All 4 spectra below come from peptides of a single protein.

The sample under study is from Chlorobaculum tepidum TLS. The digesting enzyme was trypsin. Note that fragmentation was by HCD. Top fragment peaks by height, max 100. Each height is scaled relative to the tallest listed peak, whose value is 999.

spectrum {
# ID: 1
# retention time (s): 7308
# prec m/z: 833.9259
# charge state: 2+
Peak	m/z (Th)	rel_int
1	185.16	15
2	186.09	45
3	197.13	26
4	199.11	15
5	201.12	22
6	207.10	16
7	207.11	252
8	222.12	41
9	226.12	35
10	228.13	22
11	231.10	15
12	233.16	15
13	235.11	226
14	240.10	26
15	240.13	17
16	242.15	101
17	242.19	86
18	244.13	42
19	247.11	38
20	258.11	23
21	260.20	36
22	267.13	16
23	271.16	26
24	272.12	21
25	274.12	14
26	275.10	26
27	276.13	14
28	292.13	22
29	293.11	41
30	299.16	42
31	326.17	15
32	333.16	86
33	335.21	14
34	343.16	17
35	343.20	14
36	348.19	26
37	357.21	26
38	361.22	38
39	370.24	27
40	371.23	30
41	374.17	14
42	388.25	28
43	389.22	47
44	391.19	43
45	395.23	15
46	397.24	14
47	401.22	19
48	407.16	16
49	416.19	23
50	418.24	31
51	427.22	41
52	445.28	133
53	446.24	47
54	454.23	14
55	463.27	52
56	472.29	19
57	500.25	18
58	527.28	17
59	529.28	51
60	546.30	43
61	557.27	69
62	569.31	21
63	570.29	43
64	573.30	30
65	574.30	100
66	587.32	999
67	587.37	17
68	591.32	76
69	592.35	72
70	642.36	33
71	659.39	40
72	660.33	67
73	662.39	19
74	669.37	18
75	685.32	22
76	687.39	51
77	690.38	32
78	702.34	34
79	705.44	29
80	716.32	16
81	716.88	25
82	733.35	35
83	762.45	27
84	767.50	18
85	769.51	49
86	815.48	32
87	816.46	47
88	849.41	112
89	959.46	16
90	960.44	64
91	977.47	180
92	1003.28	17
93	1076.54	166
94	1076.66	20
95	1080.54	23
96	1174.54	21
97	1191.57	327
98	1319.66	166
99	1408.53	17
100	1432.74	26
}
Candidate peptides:
  SFIKDVQFDPVTDR (confidence 99%)
Annotation: y5 (587.32), y10 (1191.57), a2 (207.11), b2 (235.11), y8 (977.47), y9 (1076.54), y11 (1319.66), y7 (849.41), int IK (242.19), b5 (591.32), y11++ (660.33), y8-NH3 (960.44), y5-NH3 (570.29), y3 (391.19), int KD (244.13), y6 (702.34), b6 (690.38), b5-H2O (573.30), int PV (197.13), int IKD (357.21), y12 (1432.74), b3 (348.19), y12++ (716.88), b9 (1080.54), int VQ (228.13), y6-NH3 (685.32), int VT (201.12), y5-H2O (569.31), y10-NH3 (1174.54), a6 (662.39), int DVQ (343.16), y8-H2O (959.46), y3-NH3 (374.17), int QF (276.13), int KDV (343.20)

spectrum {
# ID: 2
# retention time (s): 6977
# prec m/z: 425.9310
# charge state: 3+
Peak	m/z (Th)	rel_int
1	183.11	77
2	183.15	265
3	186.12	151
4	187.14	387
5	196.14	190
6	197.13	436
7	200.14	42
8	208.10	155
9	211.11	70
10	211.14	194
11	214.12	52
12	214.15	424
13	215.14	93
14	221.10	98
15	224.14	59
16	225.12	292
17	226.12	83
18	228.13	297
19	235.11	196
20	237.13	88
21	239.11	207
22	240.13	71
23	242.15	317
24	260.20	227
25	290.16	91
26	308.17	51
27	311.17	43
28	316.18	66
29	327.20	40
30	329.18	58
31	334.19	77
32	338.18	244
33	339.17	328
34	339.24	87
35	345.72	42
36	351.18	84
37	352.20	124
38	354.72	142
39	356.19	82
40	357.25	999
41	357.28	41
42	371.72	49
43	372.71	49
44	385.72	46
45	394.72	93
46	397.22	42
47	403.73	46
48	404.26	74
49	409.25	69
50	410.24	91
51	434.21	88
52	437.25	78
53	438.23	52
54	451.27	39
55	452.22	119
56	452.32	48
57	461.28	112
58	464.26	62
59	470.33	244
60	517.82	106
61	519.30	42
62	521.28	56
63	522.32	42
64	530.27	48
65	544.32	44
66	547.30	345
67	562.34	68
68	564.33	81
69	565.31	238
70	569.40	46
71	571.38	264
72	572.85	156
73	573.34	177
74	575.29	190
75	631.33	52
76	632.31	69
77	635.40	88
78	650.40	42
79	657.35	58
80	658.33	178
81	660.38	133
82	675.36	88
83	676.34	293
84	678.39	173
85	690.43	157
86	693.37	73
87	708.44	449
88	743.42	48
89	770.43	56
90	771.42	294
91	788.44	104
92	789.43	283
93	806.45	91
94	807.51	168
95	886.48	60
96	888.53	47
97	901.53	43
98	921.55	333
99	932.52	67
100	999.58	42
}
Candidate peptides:
  IQINVHTLPLK (confidence 99%)
Annotation: y3 (357.25), y6 (708.44), a2 (214.15), y8 (921.55), b2 (242.15), b2-NH3 (225.12), b7-NH3 (789.43), y5 (571.38), int VHT (338.18), y4 (470.33), y2 (260.20), y10-NH3++ (573.34), y7 (807.51), y6-H2O (690.43), y10-H2O++ (572.85), y6++ (354.72), int HTL (352.20), int NVHT (452.22), y8++ (461.28), y9++ (517.82), b7-H2O (788.44), b7-H2O++ (394.72), b7 (806.45), y3-H2O (339.24), int NVH (351.18), int QIN (356.19), int HTL-H2O (334.19), y7++ (404.26), int INVH (464.26), b2-H2O (224.14), y4-H2O (452.32), b7++ (403.73), b8-H2O (901.53), y6-H2O++ (345.72), int INV (327.20), b4-H2O (451.27)

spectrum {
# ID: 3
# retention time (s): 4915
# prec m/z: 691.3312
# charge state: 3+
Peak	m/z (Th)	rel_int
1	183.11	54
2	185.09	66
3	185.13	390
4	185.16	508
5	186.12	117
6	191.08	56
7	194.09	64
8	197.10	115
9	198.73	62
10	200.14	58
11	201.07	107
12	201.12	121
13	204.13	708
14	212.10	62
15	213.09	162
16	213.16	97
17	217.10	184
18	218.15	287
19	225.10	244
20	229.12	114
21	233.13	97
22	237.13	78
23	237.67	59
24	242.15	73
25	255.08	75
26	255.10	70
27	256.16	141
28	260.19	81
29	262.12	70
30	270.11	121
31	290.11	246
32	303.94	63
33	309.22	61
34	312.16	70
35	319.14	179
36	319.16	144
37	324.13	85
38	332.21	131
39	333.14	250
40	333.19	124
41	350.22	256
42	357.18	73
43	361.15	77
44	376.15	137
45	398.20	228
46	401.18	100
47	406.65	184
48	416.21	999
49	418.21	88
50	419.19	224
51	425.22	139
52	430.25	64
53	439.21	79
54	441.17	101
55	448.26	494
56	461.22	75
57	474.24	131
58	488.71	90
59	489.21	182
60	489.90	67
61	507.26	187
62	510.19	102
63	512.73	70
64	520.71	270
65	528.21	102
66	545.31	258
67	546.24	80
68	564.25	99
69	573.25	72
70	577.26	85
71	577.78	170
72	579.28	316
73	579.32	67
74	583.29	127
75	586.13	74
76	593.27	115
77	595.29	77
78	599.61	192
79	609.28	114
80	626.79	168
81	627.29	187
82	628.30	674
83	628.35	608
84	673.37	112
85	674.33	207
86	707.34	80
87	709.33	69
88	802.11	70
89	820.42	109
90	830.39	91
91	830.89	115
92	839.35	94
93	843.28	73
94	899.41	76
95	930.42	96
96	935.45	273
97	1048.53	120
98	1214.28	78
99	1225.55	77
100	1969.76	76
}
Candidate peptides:
  LVHSSESHM(ox)IDLQYPDGK (confidence 99%)
Annotation: y4 (416.21), y2 (204.13), a2 (185.16), y5 (579.28), y8 (935.45), b3 (350.22), y4-H2O (398.20), b11++ iso1 (627.29), b11++ (626.79), y3 (319.16), int M(ox)ID (376.15), b3-H2O (332.21), int PDG (270.11), y9 (1048.53), y2-H2O (186.12), y7 (820.42), int HSSE (441.17), b2 (213.16), y16++ (930.42), y6 (707.34), b8++ (439.21), int DLQ (357.18), b9++ (512.73)

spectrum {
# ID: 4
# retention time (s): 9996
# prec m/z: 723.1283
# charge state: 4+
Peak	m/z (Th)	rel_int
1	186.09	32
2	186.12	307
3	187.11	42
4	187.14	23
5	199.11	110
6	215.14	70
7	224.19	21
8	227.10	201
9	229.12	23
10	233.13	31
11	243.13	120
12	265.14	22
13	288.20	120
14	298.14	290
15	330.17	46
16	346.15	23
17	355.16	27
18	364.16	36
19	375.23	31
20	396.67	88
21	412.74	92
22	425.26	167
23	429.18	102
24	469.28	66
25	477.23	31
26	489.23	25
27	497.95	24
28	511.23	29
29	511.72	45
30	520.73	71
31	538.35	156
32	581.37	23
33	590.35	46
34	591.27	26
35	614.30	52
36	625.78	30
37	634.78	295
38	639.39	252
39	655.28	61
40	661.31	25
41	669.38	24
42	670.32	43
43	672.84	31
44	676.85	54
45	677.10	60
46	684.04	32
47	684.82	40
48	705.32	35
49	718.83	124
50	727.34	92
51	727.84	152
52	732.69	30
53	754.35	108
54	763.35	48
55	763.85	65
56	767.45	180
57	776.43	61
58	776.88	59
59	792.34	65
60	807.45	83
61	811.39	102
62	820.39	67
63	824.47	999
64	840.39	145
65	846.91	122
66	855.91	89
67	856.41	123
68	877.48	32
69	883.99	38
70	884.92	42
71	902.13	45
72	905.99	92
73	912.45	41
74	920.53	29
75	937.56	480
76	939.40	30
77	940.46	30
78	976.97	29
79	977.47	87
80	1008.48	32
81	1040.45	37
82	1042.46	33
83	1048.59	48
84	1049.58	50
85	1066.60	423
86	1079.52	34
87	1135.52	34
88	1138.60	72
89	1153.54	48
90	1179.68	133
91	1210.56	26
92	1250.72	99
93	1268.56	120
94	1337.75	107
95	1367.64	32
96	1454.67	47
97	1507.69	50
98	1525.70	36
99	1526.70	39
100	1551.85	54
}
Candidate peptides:
  GKPEAMPEHFTIDVSALELGQTLHIR (confidence 99%)
Annotation: y7 (824.47), y8 (937.56), y9 (1066.60), b2 (186.12), int PEA (298.14), y5 (639.39), int PE (227.10), y6 (767.45), y3 (425.26), y4 (538.35), b13++ iso1 (727.84), b8 (840.39), y10 (1179.68), b13-NH3++ (718.83), b16++ iso1 (856.41), b16-H2O++ (846.91), int LE (243.13), y2 (288.20), int PE-CO (199.11), y12 (1337.75), int PEAM (429.18), b15-H2O++ (811.39), y11 (1250.72), b13++ (727.34), y7++ (412.74), b16++ (855.91), y7-NH3 (807.45), y20++ (1138.60), int TI (215.14), b15++ (820.39), y8++ (469.28), y14++ (776.43), int PEAMPE (655.28), y24++++ iso1 (677.10), b14++ (776.88), y14 (1551.85), y24++++ (676.85), b6 (614.30), y9-H2O (1048.59), y10++ (590.35), int TID (330.17), y24+++ (902.13), int VS (187.11), b17++ (912.45), int PEH (364.16), y18+++ (684.04), int GQ (186.09), b5-H2O++ (233.13), y6-H2O++ (375.23), int FTID (477.23), int PEHF (511.23), y8-NH3 (920.53), b18++ (976.97), b12-NH3++ (661.31), b9++ (489.23), y12++ (669.38), int PEH-H2O (346.15), int ID (229.12), int TI-CO (187.14)

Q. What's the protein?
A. Large ribosomal subunit protein bL25 (rplY, Q8KCQ1).

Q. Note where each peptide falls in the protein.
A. LVHSSESHMIDLQYPDGK (51-68), SFIKDVQFDPVTDR (72-85), IQINVHTLPLK (122-132), GKPEAMPEHFTIDVSALELGQTLHIR (133-158).

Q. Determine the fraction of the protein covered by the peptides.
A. 35% of the protein: 69 of 199 residues.